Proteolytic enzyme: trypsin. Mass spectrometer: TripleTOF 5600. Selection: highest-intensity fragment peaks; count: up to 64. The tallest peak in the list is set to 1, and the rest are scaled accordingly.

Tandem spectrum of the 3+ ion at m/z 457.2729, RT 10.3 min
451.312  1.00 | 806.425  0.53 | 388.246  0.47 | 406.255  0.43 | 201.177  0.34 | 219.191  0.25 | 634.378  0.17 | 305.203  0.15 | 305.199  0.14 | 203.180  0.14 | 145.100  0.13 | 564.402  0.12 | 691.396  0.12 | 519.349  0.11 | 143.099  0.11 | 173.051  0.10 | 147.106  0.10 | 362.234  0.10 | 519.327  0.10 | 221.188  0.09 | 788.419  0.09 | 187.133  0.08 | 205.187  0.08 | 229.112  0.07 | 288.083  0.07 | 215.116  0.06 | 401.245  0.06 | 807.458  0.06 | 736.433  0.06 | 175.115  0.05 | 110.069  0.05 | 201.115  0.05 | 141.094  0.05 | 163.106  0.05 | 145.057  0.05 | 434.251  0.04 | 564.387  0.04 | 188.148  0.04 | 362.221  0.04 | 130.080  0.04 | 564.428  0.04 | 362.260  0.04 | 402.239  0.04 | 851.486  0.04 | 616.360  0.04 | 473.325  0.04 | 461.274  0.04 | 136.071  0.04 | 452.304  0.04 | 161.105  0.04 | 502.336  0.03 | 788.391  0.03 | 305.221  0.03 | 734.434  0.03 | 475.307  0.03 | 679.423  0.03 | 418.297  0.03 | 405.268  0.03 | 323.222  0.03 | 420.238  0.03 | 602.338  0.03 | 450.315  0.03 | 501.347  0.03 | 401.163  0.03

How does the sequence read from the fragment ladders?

The precursor's neutral mass is 1368.797 Da, given m/z 457.2729 and charge 3+.

y ladder, read from the C-terminal end, beginning with water plus a proton (19.018):
y1 451.312: +432.294 = K(+304.21)
y2 564.402: +113.090 = L/I
y3 679.423: +115.021 = D
y5 851.486: +172.063 = maybe D + G; order not shown
The gap from the last y ion to the whole peptide (MH+) is 518.32, which corresponds to maybe D + V, or L/I + T, after taking off the terminal +304.21; order not shown

Beginning at a proton (1.007), read the b ions from the N-terminus:
b1 406.255: +405.248 = T with the terminal +304.21
b2 519.349: +113.094 = L/I
b3 634.378: +115.029 = D
b4 691.396: +57.018 = G
b5 806.425: +115.029 = D
Last b -> MH+ - H2O (whole peptide): 545.37 = maybe K(+304.21) + L/I; order not shown

[+304.2054]-TIDGDLK[+304.2054], calculated mass 1368.807 Da, is the peptide that was matched. The steps do not tell L from I, so the letters chosen there are not shown by the ladders.

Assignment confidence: 98%
Ion assignments: 451.312 -> y1, 806.425 -> b5, 406.255 -> b1, 634.378 -> b3, 564.402 -> y2, 691.396 -> b4, 519.349 -> b2, 788.419 -> b5-H2O, 288.083 -> DGD internal, 851.486 -> y5, 616.360 -> b3-H2O, 679.423 -> y3